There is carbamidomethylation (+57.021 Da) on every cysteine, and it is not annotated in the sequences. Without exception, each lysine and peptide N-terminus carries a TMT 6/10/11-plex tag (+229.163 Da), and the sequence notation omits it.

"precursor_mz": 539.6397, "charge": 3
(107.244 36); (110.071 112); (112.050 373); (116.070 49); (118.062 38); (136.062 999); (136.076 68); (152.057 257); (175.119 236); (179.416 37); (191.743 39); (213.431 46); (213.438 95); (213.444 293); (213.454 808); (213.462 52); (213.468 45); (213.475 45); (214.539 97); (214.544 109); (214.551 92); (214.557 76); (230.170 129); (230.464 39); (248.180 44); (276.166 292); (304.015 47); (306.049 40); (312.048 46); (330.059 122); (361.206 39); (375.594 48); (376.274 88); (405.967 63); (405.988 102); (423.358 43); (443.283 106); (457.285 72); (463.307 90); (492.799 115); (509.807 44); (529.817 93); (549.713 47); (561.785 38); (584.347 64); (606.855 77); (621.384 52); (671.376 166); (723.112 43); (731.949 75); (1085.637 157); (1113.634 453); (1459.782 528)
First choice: KYYAEVETR
Reliability: high, 99%
PTMs: only the fixed ones | Molecular formula: C68[13C]8H119N15[15N]2O21 | Monoisotopic mass: 1615.8976 Da | Error: -0.2 ppm | Matched intensity: 24% | Source protein: Exocyst complex component 2 (EXOC2, Q96KP1) | Position in protein: 323-331 | Species: Homo sapiens
Marked peaks:
(107.244 36) <unassigned>; (110.071 112) <unassigned>; (112.050 373) <unassigned>; (116.070 49) <unassigned>; (118.062 38) <unassigned>; (136.062 999) <unassigned>; (136.076 68) <imm. Y>; (152.057 257) <unassigned>; (175.119 236) <y(1)>; (179.416 37) <unassigned>; (191.743 39) <unassigned>; (213.431 46) <unassigned>; (213.438 95) <unassigned>; (213.444 293) <unassigned>; (213.454 808) <unassigned>; (213.462 52) <unassigned>; (213.468 45) <unassigned>; (213.475 45) <unassigned>; (214.539 97) <unassigned>; (214.544 109) <unassigned>; (214.551 92) <unassigned>; (214.557 76) <unassigned>; (230.170 129) <tag ion>; (230.464 39) <unassigned>; (248.180 44) <unassigned>; (276.166 292) <y(2)>; (304.015 47) <unassigned>; (306.049 40) <unassigned>; (312.048 46) <unassigned>; (330.059 122) <unassigned>; (361.206 39) <unassigned>; (375.594 48) <unassigned>; (376.274 88) <unassigned>; (405.967 63) <unassigned>; (405.988 102) <unassigned>; (423.358 43) <unassigned>; (443.283 106) <unassigned>; (457.285 72) <b(3)²⁺>; (463.307 90) <unassigned>; (492.799 115) <b(4)²⁺>; (509.807 44) <unassigned>; (529.817 93) <unassigned>; (549.713 47) <unassigned>; (561.785 38) <unassigned>; (584.347 64) <unassigned>; (606.855 77) <b(6)²⁺>; (621.384 52) <unassigned>; (671.376 166) <b(7)²⁺>; (723.112 43) <unassigned>; (731.949 75) <unassigned>; (1085.637 157) <a(5)>; (1113.634 453) <b(5)>; (1459.782 528) <unassigned>

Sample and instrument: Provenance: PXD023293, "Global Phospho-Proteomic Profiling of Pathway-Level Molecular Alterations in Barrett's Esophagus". The sample was obtained from Homo sapiens. Conditions of this sample: material: esophageal biopsy; multiplexed: Barrett's esophagus, paired adjacent normal and non-Barrett's control biopsies. The sample was digested using trypsin. The spectra were recorded on Q Exactive HF-X. Charge deconvolution was applied to those fragments whose charge was readable.